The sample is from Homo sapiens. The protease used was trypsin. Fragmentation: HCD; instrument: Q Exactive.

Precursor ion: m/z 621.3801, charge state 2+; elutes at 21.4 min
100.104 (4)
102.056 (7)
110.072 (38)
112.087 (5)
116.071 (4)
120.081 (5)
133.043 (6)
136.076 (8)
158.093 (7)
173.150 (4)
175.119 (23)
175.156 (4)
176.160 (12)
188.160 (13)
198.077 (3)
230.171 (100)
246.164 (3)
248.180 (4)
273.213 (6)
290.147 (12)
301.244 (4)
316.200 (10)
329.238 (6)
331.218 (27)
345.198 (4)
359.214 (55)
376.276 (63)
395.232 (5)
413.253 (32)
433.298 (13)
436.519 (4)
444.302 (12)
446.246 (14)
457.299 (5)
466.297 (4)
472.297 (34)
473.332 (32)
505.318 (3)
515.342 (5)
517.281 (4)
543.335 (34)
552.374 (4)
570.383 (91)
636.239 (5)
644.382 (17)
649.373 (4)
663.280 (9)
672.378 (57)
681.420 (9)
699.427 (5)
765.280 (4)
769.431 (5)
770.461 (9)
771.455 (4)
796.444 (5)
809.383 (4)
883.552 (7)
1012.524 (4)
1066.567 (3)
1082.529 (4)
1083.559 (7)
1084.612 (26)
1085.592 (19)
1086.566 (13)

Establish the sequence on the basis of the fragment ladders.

Given a precursor m/z of 621.3801 and a charge of 2+, the neutral mass equals 1240.746 Da.

Stepping through the y ions from the C-terminus, beginning from water plus a proton (19.018):
y1 376.276: +357.258 = K(+229.16)
y2 473.332: +97.056 = P
y3 570.383: +97.051 = P
y4 699.427: +129.044 = E
y5 770.461: +71.034 = A
y6 883.552: +113.091 = L/I
What remains between the final y ion and the whole peptide (MH+)? 358.20 = E with the terminal +229.16

Start at 1.007 (a proton) and follow the b series from the N-terminus:
b1 359.214: +358.207 = E with the terminal +229.16
b2 472.297: +113.083 = L/I
b3 543.335: +71.038 = A
b4 672.378: +129.043 = E
b5 769.431: +97.053 = P
From the final b ion to the full peptide (MH+, water subtracted): 454.31 = tentatively K(+229.16) + P, order unknown

The matched peptide reads (tmt)-EIAEPPK(tmt) and has a calculated mass of 1240.743 Da. Caveat: nothing in these steps tells L from I.

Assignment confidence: high, 99%
Identified fragments:
ion	m/z
tag ion	230.171
y3	570.383
y1	376.276
b4	672.378
b1	359.214
b3	543.335
b2	472.297
y2	473.332
a1	331.218
a4	644.382
a2	444.302
y5	770.461
y4-H2O	681.420
y6	883.552
imm E	102.056
b5	769.431
y4	699.427
a3	515.342
y3-H2O	552.374